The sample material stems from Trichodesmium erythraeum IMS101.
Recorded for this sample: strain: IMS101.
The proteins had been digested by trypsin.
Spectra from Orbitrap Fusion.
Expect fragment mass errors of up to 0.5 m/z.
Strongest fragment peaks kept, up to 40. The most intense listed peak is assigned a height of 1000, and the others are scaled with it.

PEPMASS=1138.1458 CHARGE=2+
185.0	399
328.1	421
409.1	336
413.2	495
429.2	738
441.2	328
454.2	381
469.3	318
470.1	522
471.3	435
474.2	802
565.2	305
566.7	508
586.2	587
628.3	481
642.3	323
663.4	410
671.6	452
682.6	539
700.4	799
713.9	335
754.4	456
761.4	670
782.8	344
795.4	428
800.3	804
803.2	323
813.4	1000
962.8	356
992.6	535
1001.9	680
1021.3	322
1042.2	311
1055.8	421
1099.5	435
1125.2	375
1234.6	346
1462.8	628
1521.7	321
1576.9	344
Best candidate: AIIDELVTHLEVEIPETLIK [highly likely]
Elemental formula: C104H175N23O33
Monoisotopic mass: 2274.2723 Da
Precursor error: +2.1 ppm
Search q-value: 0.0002
From protein: Trigger factor (tig, Q118P4)
Protein positions: 303-322
Species: Trichodesmium erythraeum
Precursor neutral mass: 2274.277 Da
Order taken from the database: A1-I2, I3-D4, E5-V7, T8-H9, L10-E11, V12-E13, P15-E16, T17-K20
Marked peaks: 813.4 y7, 474.2 y4, 700.4 y6, 761.4 y13^2, 1462.8 b13, 992.6 b9, 413.2 b4, 754.4 b7, 185.0 b2, 1234.6 b11, 642.3 y11^2, 1521.7 y13